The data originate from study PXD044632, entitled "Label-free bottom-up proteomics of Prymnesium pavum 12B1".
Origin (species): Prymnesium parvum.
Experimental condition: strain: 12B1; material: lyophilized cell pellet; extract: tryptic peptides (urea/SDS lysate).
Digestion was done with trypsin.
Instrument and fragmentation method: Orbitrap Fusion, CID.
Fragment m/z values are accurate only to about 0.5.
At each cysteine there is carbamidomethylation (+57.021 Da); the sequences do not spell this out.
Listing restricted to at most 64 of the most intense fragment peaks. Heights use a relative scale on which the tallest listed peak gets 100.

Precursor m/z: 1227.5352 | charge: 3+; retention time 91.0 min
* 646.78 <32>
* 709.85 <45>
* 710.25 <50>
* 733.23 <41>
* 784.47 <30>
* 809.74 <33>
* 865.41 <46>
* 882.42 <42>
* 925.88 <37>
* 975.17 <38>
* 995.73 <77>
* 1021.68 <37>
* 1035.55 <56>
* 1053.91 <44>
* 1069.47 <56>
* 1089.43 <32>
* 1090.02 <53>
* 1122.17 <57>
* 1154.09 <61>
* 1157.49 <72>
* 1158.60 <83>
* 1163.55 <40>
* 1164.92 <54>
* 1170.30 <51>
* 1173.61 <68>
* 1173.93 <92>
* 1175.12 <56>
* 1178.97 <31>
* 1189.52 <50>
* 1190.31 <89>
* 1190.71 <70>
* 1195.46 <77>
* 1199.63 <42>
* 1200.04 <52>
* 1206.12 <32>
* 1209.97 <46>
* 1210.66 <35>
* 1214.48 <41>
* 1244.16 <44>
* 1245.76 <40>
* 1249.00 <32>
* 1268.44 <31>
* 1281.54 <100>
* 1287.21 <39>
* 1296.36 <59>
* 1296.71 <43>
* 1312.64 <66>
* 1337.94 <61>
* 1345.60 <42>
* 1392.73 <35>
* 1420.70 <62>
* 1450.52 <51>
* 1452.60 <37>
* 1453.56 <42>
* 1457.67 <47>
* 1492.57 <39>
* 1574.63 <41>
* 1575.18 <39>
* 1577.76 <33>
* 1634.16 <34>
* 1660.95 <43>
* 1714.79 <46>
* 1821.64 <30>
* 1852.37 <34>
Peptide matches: {"ASGFYNGAECTCNAAGTCQSAGHISIIQN[Ammonia-loss]GWAPAR": 0.30, "ASGFYNGAECTCNAAGTCQSAGHISIIQ[Ammonia-loss]NGWAPAR": 0.10, "anything else": 0.60}
The fragments leave the site open.
Measured neutral mass: 3679.584 Da
Annotation for the leading candidate:
882.42 → y8
995.73 → y9
1660.95 → y16
975.17 → y18²⁺
1312.64 → y25²⁺
1392.73 → y26²⁺
1158.60 → b11
1574.63 → b15
1287.21 → b25²⁺
1634.16 → b31²⁺
1090.02 → b21²⁺ or y21²⁺